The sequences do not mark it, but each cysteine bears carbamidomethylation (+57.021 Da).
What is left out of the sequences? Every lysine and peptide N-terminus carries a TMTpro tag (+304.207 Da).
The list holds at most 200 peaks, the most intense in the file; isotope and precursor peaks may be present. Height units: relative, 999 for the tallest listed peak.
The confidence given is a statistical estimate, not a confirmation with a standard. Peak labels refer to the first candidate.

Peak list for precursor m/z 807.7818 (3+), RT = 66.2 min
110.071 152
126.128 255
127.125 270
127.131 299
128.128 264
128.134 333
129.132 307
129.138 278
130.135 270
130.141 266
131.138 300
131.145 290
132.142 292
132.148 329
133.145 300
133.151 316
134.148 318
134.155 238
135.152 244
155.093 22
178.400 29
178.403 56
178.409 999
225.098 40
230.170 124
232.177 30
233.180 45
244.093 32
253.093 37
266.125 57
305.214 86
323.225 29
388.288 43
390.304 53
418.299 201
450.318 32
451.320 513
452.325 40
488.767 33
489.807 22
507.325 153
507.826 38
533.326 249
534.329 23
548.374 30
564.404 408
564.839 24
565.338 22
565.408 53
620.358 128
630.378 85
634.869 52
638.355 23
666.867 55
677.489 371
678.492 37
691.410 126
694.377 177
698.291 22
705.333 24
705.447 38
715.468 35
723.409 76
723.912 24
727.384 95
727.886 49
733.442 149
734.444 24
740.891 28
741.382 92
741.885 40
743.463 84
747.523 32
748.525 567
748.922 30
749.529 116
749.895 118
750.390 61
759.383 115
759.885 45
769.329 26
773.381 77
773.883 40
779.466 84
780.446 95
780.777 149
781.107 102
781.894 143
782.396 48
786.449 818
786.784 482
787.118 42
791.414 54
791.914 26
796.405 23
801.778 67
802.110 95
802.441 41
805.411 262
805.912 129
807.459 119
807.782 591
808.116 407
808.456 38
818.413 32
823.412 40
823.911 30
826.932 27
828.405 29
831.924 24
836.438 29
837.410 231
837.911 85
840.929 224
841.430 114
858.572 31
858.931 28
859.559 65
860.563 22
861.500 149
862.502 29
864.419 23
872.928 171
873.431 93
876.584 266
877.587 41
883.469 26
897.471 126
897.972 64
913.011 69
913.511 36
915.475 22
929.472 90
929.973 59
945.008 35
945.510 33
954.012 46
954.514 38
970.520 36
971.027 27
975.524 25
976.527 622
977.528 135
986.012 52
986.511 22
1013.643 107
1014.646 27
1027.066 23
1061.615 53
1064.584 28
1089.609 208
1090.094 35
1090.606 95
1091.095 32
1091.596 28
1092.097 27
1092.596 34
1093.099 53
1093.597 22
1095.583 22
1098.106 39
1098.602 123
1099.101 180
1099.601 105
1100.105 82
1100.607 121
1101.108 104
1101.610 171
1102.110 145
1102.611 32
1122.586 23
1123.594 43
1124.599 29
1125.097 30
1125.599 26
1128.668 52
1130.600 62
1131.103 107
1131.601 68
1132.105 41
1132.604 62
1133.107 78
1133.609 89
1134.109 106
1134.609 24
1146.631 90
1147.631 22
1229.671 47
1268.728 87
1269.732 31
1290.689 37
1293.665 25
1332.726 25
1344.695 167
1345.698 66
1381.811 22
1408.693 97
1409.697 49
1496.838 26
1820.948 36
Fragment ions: 451.320: y1 | 564.404: y2 | 677.489: y3 | 748.525: y4 | 876.584: y5 | 1013.643: y6 | 507.325: y6^2 | 1128.668: y7 | 564.839: y7^2 | 638.355: y8^2 | 1332.726: y9 | 666.867: y9^2 | 723.409: y10^2 | 945.008: y14^2 | 418.299: b1 | 533.326: b2 | 620.358: b3 | 733.442: b4 | 861.500: b5 | 976.527: b6 | 1089.609: b7 | 1146.631: b8 | 1293.665: b9 | 1408.693: b10 | 773.381: b11^2 | 837.410: b12^2 | 872.928: b13^2 | 929.472: b14^2 | 986.012: b15^2 | 859.559: y5-NH3 | 1268.728: y9-CH4SO | 634.869: y9-CH4SO^2 | 1381.811: y10-CH4SO | 691.410: y10-CH4SO^2 | 1496.838: y11-CH4SO | 836.438: y12-NH3^2 | 913.011: y14-CH4SO^2 | 1229.671: b9-CH4SO | 1344.695: b10-CH4SO | 828.405: b12-H2O^2 | 864.419: b13-NH3^2 | 390.304: a1 | 705.447: a4 | 1061.615: a7 | 786.449: parent-CH4SO^3 | 801.778: parent-H2O^3 | 807.782: parent^3 | 225.098: int DH-CO | 244.093: int QD | 253.093: int DH | 266.125: int HQ | 110.071: imm(H) | 305.214: tag ion | 126.128: tag reporter | 127.125: tag reporter | 127.131: tag reporter | 128.128: tag reporter | 128.134: tag reporter | 129.132: tag reporter | 129.138: tag reporter | 130.135: tag reporter | 130.141: tag reporter | 131.138: tag reporter | 131.145: tag reporter | 132.142: tag reporter | 132.148: tag reporter | 133.145: tag reporter | 133.151: tag reporter | 134.148: tag reporter | 134.155: tag reporter | 135.152: tag reporter | 452.325: y1 isotope | 507.826: y6^2 isotope | 534.329: b2 isotope | 565.338: y7^2 isotope | 565.408: y2 isotope | 678.492: y3 isotope | 723.912: y10^2 isotope | 734.444: b4 isotope | 749.529: y4 isotope | 773.883: b11^2 isotope | 786.784: parent-CH4SO^3 isotope | 787.118: parent-CH4SO^3 2nd isotope | 802.110: parent-H2O^3 isotope | 802.441: parent-H2O^3 2nd isotope | 808.116: parent^3 isotope | 808.456: parent^3 2nd isotope | 837.911: b12^2 isotope | 860.563: y5-NH3 isotope | 862.502: b5 isotope | 873.431: b13^2 isotope | 877.587: y5 isotope | 913.511: y14-CH4SO^2 isotope | 929.973: b14^2 isotope | 945.510: y14^2 isotope | 977.528: b6 isotope | 986.511: b15^2 isotope | 1014.646: y6 isotope | 1090.606: b7 isotope | 1147.631: b8 isotope | 1269.732: y9-CH4SO isotope | 1345.698: b10-CH4SO isotope | 1409.697: b10 isotope
Leading candidate: LDSLQDIGM[+15.9949]DHQALLK
Assignment confidence: confident, 99%
Chemical formula: C93[13C]14H179N23[15N]4O33S
Monoisotopic mass: 2420.3230 Da
Error: +0.2 ppm
Explained intensity: 69%
Protein's organism: Homo sapiens
Precursor neutral mass: 2420.324 Da
Residues the ladder does not order: none

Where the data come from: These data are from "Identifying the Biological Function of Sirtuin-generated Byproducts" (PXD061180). Sample source (organism): Homo sapiens. Conditions of this sample: strain: HCT116; material: cell lysate; extract: soluble fraction after 48-58 °C heat gradient; multiplexed treatments: water control, O-acetyl-ADP-ribose, ADP-ribose, nicotinamide, NAD, AMP (1 mM each). Proteins were subjected to digestion with trypsin. For these measurements the instrument was Orbitrap Fusion Lumos and fragmentation was done by HCD.